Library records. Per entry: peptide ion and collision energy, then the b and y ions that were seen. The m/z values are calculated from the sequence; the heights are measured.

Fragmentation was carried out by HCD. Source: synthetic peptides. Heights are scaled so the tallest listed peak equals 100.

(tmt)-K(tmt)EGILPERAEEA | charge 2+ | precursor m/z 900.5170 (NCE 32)
548.8602 8 b6^2
575.2784 55 y5
587.4281 47 b1
613.3815 12 b7^2
691.4320 61 b8^2
716.4707 50 b2
726.9506 7 b9^2
773.4922 13 b3
791.4719 81 b10^2
801.3737 63 y7
855.9932 100 b11^2
886.5762 49 b4
914.4578 24 y8
999.6603 75 b5
1027.5419 6 y9
1084.5634 52 y10
1213.6060 27 y11
1225.7556 23 b7

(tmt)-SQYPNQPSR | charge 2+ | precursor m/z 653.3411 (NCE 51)
175.1190 38 y1
262.1510 3 y2
317.2022 47 b1
359.2037 18 y3
445.2608 100 b2
601.3052 4 y5
608.3242 39 b3
698.3580 12 y6
819.4199 8 b5
861.4213 3 y7

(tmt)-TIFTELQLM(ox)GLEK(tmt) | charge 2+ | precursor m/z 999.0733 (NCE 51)
331.2179 100 b1
376.2757 19 y1
444.3019 39 b2
505.3183 6 y2
591.3704 20 b3
618.4024 1 y3
675.4238 5 y4
692.4180 9 b4
777.4260 2 y11^2
821.4606 10 b5
822.4592 5 y5
934.5447 2 b6

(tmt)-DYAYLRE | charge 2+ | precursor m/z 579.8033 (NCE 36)
148.0604 3 y1
304.1616 3 y2
345.1971 16 b1
417.2456 3 y3
506.2767 13 b6^2
508.2605 13 b2
579.2976 64 b3
580.3090 100 y4
651.3461 7 y5
742.3609 59 b4
814.4094 46 y6
855.4450 16 b5

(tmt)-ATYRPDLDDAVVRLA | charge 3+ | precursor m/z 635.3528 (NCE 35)
203.1390 9 y2
301.2073 12 b1
359.2401 6 y3
361.2133 31 b4^2
402.2550 11 b2
458.3085 10 y4
467.2532 100 b6^2
523.7952 6 b7^2
557.3770 16 y5
565.3184 13 b3
581.3087 75 b8^2
592.3195 8 y11^2
628.4141 73 y6
638.8222 78 b9^2
674.3408 30 b10^2
723.8749 44 b11^2
743.4410 51 y7
773.4092 13 b12^2
802.4255 7 y14^2
858.4680 19 y8
971.5520 43 y9
1086.5790 6 y10
1183.6317 15 y11

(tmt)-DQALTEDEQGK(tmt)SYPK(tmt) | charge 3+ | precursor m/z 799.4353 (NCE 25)
345.1971 26 b1
376.2757 6 y1
473.2557 9 b2
473.3285 46 y2
540.8445 6 y5^2
544.2928 9 b3
569.3552 13 y6^2
633.3845 29 y7^2
636.3918 9 y3
657.3769 12 b4
697.9058 100 y8^2
723.4238 16 y4
755.4193 22 y9^2
758.4246 12 b5
819.9406 6 y10^2
837.4410 26 b11^2
870.4644 22 y11^2
880.9570 22 b12^2
887.4672 12 b6
927.0065 10 y12^2
962.4886 67 b13^2
1002.4941 52 b7
1026.5543 30 y14^2
1131.5367 9 b8
1137.7032 3 y6
1259.5953 6 b9

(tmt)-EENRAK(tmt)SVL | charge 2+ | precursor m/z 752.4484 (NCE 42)
359.2128 95 b1
488.2554 65 b2
508.8243 93 y7^2
573.3456 53 y8^2
593.8508 36 b6^2
602.2983 32 b3
637.3669 100 b7^2
675.4603 30 y4
686.9011 77 b8^2
746.4974 68 y5
758.3994 46 b4
829.4365 21 b5
1016.6414 32 y7
1145.6840 30 y8

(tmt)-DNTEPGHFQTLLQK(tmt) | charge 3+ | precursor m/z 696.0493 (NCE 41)
345.1971 17 b1
376.2757 48 y1
459.2401 16 b2
490.7354 39 b7^2
504.3343 46 y2
560.2878 30 b3
564.2696 10 b8^2
617.4184 37 y3
628.2989 7 b9^2
678.8227 1 b10^2
689.3303 100 b4
730.5024 16 y4
786.3831 13 b5
831.5501 15 y5
843.4046 78 b6
959.6087 6 y6
980.4635 6 b7
1106.6771 4 y7

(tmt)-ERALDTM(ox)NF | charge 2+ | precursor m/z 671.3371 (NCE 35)
166.0863 6 y1
280.1292 9 y2
350.2212 4 b4^2
407.7346 100 b5^2
427.1646 1 y3
458.2585 15 b6^2
515.3139 3 b2
528.2123 1 y4
531.7762 9 b7^2
586.3510 1 b3
588.7977 10 b8^2
699.4351 3 b4
814.4620 14 b5
915.5097 5 b6
1062.5452 2 b7

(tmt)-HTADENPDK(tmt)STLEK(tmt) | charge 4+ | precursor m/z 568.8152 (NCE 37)
184.1182 3 b1^2
234.6420 14 b2^2
270.1606 6 b3^2
309.7048 1 y3^2
327.6741 57 b4^2
367.2291 25 b1
376.2757 29 y1
392.1954 21 b5^2
449.2168 12 b6^2
459.2781 10 y8^3
468.2768 14 b2
497.7432 2 b7^2
505.3183 49 y2
539.3139 14 b3
540.3066 4 y10^3
582.3737 38 y6^2
618.4024 33 y3
639.8871 19 y7^2
654.3409 39 b4
688.4135 100 y8^2
719.4501 12 y4
733.8856 2 b9^2
745.4349 8 y9^2
777.4016 1 b10^2
783.3834 22 b5
806.4821 10 y5
809.9562 3 y10^2
827.9255 1 b11^2
867.4697 3 y11^2
897.4264 20 b6

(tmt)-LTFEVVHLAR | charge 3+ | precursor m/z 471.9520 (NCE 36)
175.1190 19 y1
246.1561 14 y2
248.6532 45 y4^2
298.1874 8 y5^2
343.2543 13 b1
347.7216 2 y6^2
359.2401 40 y3
444.3019 32 b2
496.2990 71 y4
528.3080 1 b7^2
591.3704 36 b3
595.3674 36 y5
694.4359 13 y6
720.4130 100 b4
819.4814 33 b5
823.4785 5 y7
918.5498 9 b6
970.5469 2 y8
1071.5946 2 y9

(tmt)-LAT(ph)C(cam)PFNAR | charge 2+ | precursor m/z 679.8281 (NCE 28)
175.1190 31 y1
246.1561 6 y2
343.2543 33 b1
360.1990 6 y3
414.2914 21 b2
604.3202 44 y5
755.3361 7 b4
764.3508 100 y6
1016.4019 4 y8
1113.5001 6 b7
1184.5372 7 b8

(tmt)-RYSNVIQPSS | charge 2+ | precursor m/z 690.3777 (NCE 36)
193.0819 28 y2
290.1347 74 y3
386.2713 7 b1
418.1932 3 y4
425.2426 59 b5^2
481.7847 63 b6^2
545.8140 100 b7^2
594.3403 7 b8^2
637.8564 6 b9^2
750.4096 24 b4
849.4780 67 b5
962.5621 72 b6
1090.6206 90 b7

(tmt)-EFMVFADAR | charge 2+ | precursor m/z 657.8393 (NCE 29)
175.1190 5 y1
246.1561 100 y2
359.2128 7 b1
506.2812 4 b2
579.2885 2 y5
637.3217 7 b3
678.3569 1 y6
736.3901 9 b4
809.3975 2 y7
883.4586 4 b5
954.4957 3 b6
956.4658 4 y8
1069.5226 54 b7
1140.5597 2 b8